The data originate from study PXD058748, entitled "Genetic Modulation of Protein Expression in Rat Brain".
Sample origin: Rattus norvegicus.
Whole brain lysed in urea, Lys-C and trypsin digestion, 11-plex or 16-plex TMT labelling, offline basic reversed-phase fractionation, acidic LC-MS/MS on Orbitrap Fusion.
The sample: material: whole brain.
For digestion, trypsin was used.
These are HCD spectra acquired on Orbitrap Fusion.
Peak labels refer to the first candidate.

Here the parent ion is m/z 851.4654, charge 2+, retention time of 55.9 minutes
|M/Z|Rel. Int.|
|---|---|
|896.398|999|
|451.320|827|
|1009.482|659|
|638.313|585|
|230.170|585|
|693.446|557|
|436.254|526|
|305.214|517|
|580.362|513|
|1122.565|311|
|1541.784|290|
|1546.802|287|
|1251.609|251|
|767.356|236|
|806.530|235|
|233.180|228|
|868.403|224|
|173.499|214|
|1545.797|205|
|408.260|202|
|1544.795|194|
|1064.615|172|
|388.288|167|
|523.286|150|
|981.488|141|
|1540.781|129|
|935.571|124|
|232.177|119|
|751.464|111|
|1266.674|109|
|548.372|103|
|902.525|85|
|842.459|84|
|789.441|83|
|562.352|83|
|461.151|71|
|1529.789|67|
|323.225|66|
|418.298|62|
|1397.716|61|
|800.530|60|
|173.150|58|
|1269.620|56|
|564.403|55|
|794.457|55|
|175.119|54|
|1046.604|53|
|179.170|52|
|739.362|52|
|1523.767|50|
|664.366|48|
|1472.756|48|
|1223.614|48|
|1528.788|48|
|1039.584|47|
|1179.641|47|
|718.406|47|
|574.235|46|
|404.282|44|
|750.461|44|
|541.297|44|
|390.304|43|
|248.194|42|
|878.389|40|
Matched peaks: y_1+ (451.320); y_2+ (580.362); y_3+ (693.446); y_4+ (806.530); y_5+ (935.571); y_6+ (1064.615); y_7+ (1179.641); y_8+ (1266.674); b_1+ (436.254); b_2+ (523.286); b_3+ (638.313); b_4+ (767.356); b_5+ (896.398); b_6+ (1009.482); b_7+ (1122.565); b_8+ (1251.609); y_2-H2O+ (562.352); y_6-H2O+ (1046.604); b_5-H2O+ (878.389); a_1+ (408.260); a_4+ (739.362); a_5+ (868.403); a_6+ (981.488); a_8+ (1223.614); parent-H2O++ (842.459); internal SDEE (461.151); cleaved tag (305.214)
Candidate peptides:
1. (tmtpro)-MSDEEILEK(tmtpro) - 0.99
Chemical formula: C61[13C]14H126N12[15N]4O25S | Error: +0.6 ppm | Matched intensity: 66% | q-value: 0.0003 | Protein match: Serine/threonine-protein kinase PAK 1 (Pak1, P35465)